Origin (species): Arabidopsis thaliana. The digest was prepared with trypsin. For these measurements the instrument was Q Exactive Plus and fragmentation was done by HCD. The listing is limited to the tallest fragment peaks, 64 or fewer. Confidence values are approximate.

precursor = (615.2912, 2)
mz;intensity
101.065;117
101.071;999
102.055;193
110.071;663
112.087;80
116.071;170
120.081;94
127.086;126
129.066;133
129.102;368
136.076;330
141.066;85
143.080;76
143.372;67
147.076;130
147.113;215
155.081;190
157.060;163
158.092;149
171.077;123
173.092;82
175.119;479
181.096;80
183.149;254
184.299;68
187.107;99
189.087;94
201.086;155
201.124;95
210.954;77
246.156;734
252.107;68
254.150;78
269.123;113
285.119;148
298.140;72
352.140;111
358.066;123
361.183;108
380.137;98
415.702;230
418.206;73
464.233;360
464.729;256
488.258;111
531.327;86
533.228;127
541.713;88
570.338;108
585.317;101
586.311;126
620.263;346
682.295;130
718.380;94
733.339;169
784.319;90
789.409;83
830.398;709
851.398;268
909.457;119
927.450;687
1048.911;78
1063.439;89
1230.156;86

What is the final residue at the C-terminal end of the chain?
R = arginine.

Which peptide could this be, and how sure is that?
SSQPPLSGDDAR [0.99]

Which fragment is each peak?
m/z 101.071: imm(Q)
m/z 112.087: imm(R-NH3)
m/z 147.076: a2
m/z 157.060: b2-H2O
m/z 158.092: y1-NH3
m/z 175.119: y1
m/z 201.124: internal LS
m/z 246.156: y2
m/z 285.119: b3-H2O
m/z 361.183: y3
m/z 415.702: y8^2
m/z 464.233: y9^2
m/z 533.228: y5
m/z 620.263: y6
m/z 733.339: y7
m/z 830.398: y8
m/z 927.450: y9

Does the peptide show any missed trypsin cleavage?
Missed sites: 0.

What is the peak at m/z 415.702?
m/z 415.702 corresponds to y8^2, i.e. the last 8 residues (PLSGDDAR), charge 2+.

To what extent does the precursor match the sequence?
By calculation the m/z is 615.2915, which means an error of -0.4 ppm.